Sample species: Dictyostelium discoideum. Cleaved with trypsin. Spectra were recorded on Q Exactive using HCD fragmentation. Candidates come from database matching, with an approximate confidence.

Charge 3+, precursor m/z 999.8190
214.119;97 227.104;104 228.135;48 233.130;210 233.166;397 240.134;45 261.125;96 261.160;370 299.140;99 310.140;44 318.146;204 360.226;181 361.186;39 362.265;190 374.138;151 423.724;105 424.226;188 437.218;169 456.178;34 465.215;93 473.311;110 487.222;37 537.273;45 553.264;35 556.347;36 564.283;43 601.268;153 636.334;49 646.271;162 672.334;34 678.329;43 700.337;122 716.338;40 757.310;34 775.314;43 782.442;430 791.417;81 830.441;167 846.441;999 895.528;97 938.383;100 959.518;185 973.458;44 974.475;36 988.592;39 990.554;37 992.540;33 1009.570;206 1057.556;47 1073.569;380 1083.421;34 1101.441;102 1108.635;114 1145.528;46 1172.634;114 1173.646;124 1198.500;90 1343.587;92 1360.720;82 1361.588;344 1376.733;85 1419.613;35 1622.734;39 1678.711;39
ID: LFYYEKEGDSEPYGFVNLPEM[Oxidation]INVK
Est. probability: 99%
Other candidates: none
Formula: C139H201N29O43S
Precursor error: +6.6 ppm
Cleavages seen: 14 of 24
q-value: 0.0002
Precursor neutral mass: 2996.435 Da
Peaks accounted for:
214.119;97 [internal VN] 227.104;104 [internal EP] 228.135;48 [internal NL] 233.130;210 [internal PY-CO] 233.166;397 [a2] 240.134;45 [?] 261.125;96 [internal PY] 261.160;370 [b2] 299.140;99 [?] 310.140;44 [?] 318.146;204 [internal PYG] 360.226;181 [y3] 361.186;39 [internal FVN] 362.265;190 [?] 374.138;151 [internal PEM[Oxidation]] 423.724;105 [y7^2+] 424.226;188 [b3] 437.218;169 [?] 456.178;34 [internal YYE] 465.215;93 [internal PYGF] 473.311;110 [y4] 487.222;37 [internal LPEM[Oxidation]] 537.273;45 [?] 553.264;35 [?] 556.347;36 [y5-CH4SO] 564.283;43 [internal PYGFV] 601.268;153 [internal PEM[Oxidation]IN] 636.334;49 [?] 646.271;162 [?] 672.334;34 [?] 678.329;43 [internal PYGFVN] 700.337;122 [internal PEM[Oxidation]INV] 716.338;40 [b5] 757.310;34 [?] 775.314;43 [?] 782.442;430 [y7-CH4SO] 791.417;81 [?] 830.441;167 [?] 846.441;999 [y7] 895.528;97 [y8-CH4SO] 938.383;100 [?] 959.518;185 [y8] 973.458;44 [b7] 974.475;36 [?] 988.592;39 [?] 990.554;37 [?] 992.540;33 [?] 1009.570;206 [y9-CH4SO] 1057.556;47 [?] 1073.569;380 [y9] 1083.421;34 [?] 1101.441;102 [?] 1108.635;114 [y10-CH4SO] 1145.528;46 [b9] 1172.634;114 [y10] 1173.646;124 [y10 13C] 1198.500;90 [?] 1343.587;92 [b11-H2O] 1360.720;82 [?] 1361.588;344 [b11] 1376.733;85 [y12] 1419.613;35 [?] 1622.734;39 [?] 1678.711;39 [b14]